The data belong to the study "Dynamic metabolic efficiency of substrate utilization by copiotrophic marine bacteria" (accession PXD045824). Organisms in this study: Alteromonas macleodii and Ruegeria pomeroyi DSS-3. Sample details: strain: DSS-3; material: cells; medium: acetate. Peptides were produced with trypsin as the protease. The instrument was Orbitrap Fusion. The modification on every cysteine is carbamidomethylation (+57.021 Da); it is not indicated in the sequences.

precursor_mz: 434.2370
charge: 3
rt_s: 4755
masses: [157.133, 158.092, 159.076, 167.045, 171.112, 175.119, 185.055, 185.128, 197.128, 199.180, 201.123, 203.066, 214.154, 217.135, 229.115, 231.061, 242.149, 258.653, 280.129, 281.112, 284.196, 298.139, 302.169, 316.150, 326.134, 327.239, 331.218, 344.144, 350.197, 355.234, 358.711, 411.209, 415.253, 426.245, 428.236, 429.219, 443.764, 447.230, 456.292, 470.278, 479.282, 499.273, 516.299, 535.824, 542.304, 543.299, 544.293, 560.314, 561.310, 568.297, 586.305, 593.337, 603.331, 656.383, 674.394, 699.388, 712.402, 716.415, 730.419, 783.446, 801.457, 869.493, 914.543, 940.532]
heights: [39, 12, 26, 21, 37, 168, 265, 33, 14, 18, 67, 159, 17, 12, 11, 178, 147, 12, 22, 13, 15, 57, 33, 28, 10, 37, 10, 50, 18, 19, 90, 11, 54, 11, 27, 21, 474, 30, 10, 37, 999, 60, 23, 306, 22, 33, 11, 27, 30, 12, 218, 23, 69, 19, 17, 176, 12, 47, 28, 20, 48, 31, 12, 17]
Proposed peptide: DDIAGILSANRR, 0.99
Modifications: none | Elemental formula: C53H93N19O19 | Explained intensity: 82% | Backbone bonds with an ion: 10 of 11 | Organism: Ruegeria pomeroyi | Precursor neutral mass: 1299.689 Da
Peak annotations: {"y9^2+": 479.282, "y8^2+": 443.764, "y10^2+": 535.824, "y5-NH3": 586.305, "b2": 231.061, "y6-NH3": 699.388, "y1": 175.119, "a2": 203.066, "internal-IAG": 242.149, "y6^2+": 358.711, "y5": 603.331, "internal-LS": 201.123, "y4-NH3": 499.273, "y7^2+": 415.253, "b3": 344.144, "y6": 716.415, "internal-IA-CO": 157.133, "internal-GI": 171.112, "y9-H2O^2+": 470.278, "internal-IA": 185.128, "y5^2+": 302.169, "y8-NH3": 869.493, "a3": 316.150, "precursor-H2O^3+": 428.236, "internal-SA": 159.076, "y4": 516.299, "y11^2+": 593.337, "internal-SANR": 429.219, "internal-IAGI": 355.234, "y6-NH3^2+": 350.197, "y9-NH3": 940.532, "internal-GIL": 284.196, "y4^2+": 258.653, "y1-NH3": 158.092, "y2": 331.218, "b3-H2O": 326.134}